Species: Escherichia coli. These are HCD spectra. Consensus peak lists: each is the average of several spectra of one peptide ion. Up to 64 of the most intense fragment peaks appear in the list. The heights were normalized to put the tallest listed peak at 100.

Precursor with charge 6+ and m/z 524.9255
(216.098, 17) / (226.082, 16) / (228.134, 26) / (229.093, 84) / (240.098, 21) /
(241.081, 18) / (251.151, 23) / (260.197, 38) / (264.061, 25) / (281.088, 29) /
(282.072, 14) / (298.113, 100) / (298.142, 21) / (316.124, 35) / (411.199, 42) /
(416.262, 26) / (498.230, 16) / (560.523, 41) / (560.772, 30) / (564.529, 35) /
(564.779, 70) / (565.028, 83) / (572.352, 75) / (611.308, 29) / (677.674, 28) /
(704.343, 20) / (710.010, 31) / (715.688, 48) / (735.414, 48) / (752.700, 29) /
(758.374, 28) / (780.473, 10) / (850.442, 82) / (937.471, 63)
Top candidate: NNSLSQEVQNAQHQREELERENNHLK
Match probability: 0.90
Formula: C127H206N46O48 | Theoretical neutral mass: 3143.5093 Da | Matched intensity: 35% | From protein: Cell division protein ZapB (zapB, P0AF36) | Species: Escherichia coli | Order not fixed by the main ion series: L4-V8, A11-Q12, H13-H24, L25-K26
Peaks accounted for: 229.093 = b2; 260.197 = y2; 298.113 = b3-H2O; 316.124 = b3; 411.199 = b4-H2O; 498.230 = b5-H2O; 611.308 = y14+++; 677.674 = y16+++; 715.688 = y17+++; 758.374 = y18+++